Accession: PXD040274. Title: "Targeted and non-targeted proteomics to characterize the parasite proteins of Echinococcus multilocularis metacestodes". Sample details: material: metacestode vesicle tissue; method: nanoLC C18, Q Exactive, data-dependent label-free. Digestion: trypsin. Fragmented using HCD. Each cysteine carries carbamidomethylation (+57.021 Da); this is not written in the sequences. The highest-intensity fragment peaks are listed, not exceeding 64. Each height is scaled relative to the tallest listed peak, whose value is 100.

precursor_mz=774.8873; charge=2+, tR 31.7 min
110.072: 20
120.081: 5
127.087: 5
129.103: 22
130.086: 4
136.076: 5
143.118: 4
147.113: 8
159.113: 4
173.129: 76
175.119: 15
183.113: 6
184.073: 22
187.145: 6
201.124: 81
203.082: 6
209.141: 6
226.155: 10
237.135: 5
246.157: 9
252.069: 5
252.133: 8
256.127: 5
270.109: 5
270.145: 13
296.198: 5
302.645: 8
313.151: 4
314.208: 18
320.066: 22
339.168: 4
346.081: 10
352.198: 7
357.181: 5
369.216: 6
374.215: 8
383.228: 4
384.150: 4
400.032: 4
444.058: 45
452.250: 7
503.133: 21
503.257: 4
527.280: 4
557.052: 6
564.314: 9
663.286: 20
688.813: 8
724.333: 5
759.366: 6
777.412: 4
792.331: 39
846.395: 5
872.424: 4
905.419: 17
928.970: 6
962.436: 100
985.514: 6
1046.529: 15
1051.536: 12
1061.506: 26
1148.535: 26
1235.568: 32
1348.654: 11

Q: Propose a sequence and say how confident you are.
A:
* SILSSVGIECEQAR: very strong, 99%

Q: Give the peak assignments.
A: y1+ at 175.12; y2+ at 246.16; y3+ at 374.22; y4+ at 503.26; y5+ at 663.29; y6+ at 792.33; y7+ at 905.42; y8+ at 962.44; y9+ at 1061.51; y10+ at 1148.54; y11+ at 1235.57; y12+ at 1348.65; b2+ at 201.12; b3+ at 314.21; b10+ at 1046.53; b2-H2O+ at 183.11; b3-H2O+ at 296.20; b4-H2O+ at 383.23; a2+ at 173.13

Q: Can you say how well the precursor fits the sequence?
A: Referenced to the computed m/z of 774.8880, the error is -0.8 ppm.